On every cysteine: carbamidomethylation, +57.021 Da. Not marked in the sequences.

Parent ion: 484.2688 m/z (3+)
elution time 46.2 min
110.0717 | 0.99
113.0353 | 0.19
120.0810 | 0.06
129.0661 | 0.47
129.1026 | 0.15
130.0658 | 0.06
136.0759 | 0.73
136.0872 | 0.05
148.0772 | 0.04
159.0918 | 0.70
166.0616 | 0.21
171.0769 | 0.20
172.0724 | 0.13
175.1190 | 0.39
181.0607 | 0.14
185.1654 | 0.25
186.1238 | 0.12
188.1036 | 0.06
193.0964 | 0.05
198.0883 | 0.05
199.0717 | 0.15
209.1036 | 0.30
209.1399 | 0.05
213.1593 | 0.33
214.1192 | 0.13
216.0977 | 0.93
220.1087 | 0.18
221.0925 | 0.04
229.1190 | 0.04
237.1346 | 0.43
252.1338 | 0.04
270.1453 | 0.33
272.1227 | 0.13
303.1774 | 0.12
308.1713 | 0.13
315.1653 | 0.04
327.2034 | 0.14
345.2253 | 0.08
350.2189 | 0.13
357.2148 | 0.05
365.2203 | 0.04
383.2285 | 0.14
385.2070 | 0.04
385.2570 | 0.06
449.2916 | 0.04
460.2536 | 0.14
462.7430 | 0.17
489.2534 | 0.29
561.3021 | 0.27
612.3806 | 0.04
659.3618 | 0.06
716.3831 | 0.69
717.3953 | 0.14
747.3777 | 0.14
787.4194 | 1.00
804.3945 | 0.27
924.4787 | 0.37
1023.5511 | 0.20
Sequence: TNVLVHAGGIWQR
Certainty: 0.99
Chemical formula: C65H103N21O17
Backbone bonds with an ion: 10 of 12
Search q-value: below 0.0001
Order not fixed by the main ion series: T1-N2, G9-I10
What each peak is:
110.0717 | 0.99 <immonium H>
113.0353 | 0.19 <none>
120.0810 | 0.06 <none>
129.0661 | 0.47 <int. AG>
129.1026 | 0.15 <none>
130.0658 | 0.06 <none>
136.0759 | 0.73 <none>
136.0872 | 0.05 <none>
148.0772 | 0.04 <none>
159.0918 | 0.70 <immonium W>
166.0616 | 0.21 <none>
171.0769 | 0.20 <none>
172.0724 | 0.13 <none>
175.1190 | 0.39 <y1>
181.0607 | 0.14 <none>
185.1654 | 0.25 <int. VL-CO>
186.1238 | 0.12 <int. NV-CO>
188.1036 | 0.06 <a2>
193.0964 | 0.05 <none>
198.0883 | 0.05 <b2-H2O>
199.0717 | 0.15 <b2-NH3>
209.1036 | 0.30 <int. HA>
209.1399 | 0.05 <int. VH-CO>
213.1593 | 0.33 <int. VL>
214.1192 | 0.13 <int. NV>
216.0977 | 0.93 <b2>
220.1087 | 0.18 <none>
221.0925 | 0.04 <none>
229.1190 | 0.04 <none>
237.1346 | 0.43 <int. VH>
252.1338 | 0.04 <none>
270.1453 | 0.33 <none>
272.1227 | 0.13 <none>
303.1774 | 0.12 <y2>
308.1713 | 0.13 <int. VHA>
315.1653 | 0.04 <b3>
327.2034 | 0.14 <int. NVL>
345.2253 | 0.08 <none>
350.2189 | 0.13 <int. LVH>
357.2148 | 0.05 <none>
365.2203 | 0.04 <none>
383.2285 | 0.14 <none>
385.2070 | 0.04 <none>
385.2570 | 0.06 <none>
449.2916 | 0.04 <none>
460.2536 | 0.14 <none>
462.7430 | 0.17 <y8^2+>
489.2534 | 0.29 <y3>
561.3021 | 0.27 <none>
612.3806 | 0.04 <none>
659.3618 | 0.06 <y5>
716.3831 | 0.69 <y6>
717.3953 | 0.14 <none>
747.3777 | 0.14 <none>
787.4194 | 1.00 <y7>
804.3945 | 0.27 <none>
924.4787 | 0.37 <y8>
1023.5511 | 0.20 <y9>

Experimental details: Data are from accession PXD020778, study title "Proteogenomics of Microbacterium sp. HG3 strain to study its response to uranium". Sample from Microbacterium sp. Experimental condition: strain: HG3. Cleavage enzyme: trypsin. Which instrument? Q Exactive HF.